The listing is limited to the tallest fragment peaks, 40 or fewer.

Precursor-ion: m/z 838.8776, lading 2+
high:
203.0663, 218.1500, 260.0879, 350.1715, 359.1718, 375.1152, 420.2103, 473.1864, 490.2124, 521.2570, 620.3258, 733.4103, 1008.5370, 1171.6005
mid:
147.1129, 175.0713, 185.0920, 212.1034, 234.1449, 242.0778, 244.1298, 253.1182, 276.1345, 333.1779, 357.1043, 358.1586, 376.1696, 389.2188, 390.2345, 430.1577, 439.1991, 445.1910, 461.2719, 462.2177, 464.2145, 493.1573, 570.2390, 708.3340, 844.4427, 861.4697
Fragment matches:
y1	147.11
a2	175.07
b2	203.07
y2	218.15
b3-18	242.08
b3	260.09
FQ internal	276.13
y3	333.18
b4-18	357.10
b4	375.12
FQI internal	389.22
y4	420.21
YFQ internal	439.20
y5	521.26
MYFQ internal	570.24
y6	620.33
y7	733.41
y8-17	844.44
y8	861.47
y9	1008.54
y10	1171.60
Leading candidate: DSGDMYFQIVTSDAK
Confidence: 0.99
Mods: none | Formula: C72H109N17O27S | Calculated mass: 1675.7400 Da | Mass error: +0.4 ppm | Explained intensity: 59% | Bond coverage: 13 of 14 | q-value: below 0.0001 | Protein match: Hypothetical lipoprotein (Fjoh_3698, A5FDJ8) | Protein positions: 90-104 | Residues the ladder does not order: D1-S2

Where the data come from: The analysed material came from Flavobacterium johnsoniae UW101. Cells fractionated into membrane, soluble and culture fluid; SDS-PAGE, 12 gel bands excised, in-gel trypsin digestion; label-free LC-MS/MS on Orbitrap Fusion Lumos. Sample details: strain: UW101; extract: SDS-PAGE gel bands, trypsin digest. Proteins were cut into peptides with trypsin. Data acquired on Orbitrap Fusion Lumos.